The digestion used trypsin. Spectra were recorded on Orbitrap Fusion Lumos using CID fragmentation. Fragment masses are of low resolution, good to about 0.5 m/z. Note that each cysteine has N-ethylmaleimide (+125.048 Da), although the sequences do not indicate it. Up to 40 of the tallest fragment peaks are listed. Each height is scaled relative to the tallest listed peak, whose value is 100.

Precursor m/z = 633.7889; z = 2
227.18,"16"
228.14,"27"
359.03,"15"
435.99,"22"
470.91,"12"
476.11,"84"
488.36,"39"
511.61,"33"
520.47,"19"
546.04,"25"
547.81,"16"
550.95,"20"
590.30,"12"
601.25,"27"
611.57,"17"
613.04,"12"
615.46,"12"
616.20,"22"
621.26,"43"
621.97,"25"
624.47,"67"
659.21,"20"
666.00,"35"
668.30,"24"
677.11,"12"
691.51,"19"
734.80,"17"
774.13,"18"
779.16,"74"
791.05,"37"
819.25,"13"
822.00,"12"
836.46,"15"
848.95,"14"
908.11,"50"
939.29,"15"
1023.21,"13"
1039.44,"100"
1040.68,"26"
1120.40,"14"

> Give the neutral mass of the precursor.
Mass (neutral) 1265.563 Da, computed as (m/z − 1.00728) × 2.

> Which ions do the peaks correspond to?
y4 = 435.99 | y5 +D = 550.95 | y6 +D = 666.00 | y7 +I = 779.16 | y8 +E = 908.11 | y9 +M = 1039.44 | b2 +LN = 228.14 | b3 +M = 359.03 | b5 +EI = 601.25 | b10 = 1120.40 | b4-NH3 = 470.91 | p-H2O++ = 624.47

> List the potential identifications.
1. LNMEIDDTMGK [almost certain, 99%]

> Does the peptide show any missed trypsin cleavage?
Zero.

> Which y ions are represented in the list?
y4, y5, y6, y7, y8 and y9.